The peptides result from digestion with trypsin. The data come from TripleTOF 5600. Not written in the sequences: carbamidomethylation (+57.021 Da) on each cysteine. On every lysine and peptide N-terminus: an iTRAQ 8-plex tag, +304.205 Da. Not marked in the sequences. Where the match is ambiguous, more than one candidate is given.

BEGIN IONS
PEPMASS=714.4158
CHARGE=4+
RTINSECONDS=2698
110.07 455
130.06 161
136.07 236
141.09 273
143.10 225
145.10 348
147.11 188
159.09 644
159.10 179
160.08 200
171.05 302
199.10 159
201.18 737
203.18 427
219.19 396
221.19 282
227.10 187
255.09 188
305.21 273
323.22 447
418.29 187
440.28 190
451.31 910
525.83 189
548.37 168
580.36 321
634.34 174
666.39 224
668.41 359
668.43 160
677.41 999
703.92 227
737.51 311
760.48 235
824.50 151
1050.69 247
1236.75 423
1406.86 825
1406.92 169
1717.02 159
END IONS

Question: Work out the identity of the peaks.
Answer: 451.31: y1 +K, 580.36: y2 +E, 677.41: y3 +P, 737.51: b1 +K, 1050.69: b4 +LAE, 525.83: b4++, 1236.75: b5 +W, 668.43: b6++ +V, 1406.86: b7 +A, 760.48: b8++ +I, 824.50: b9++ +Q, 1717.02: b10-H2O

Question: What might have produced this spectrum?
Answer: KLAEWVAIQSVSAWPEK
Certainty: 99%

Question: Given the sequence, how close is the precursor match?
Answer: Calculation gives m/z 714.4203, hence an error of -6.3 ppm.

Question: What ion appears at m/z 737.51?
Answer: m/z 737.51 is assigned as b1, that is, the first residue (K), charge 1+.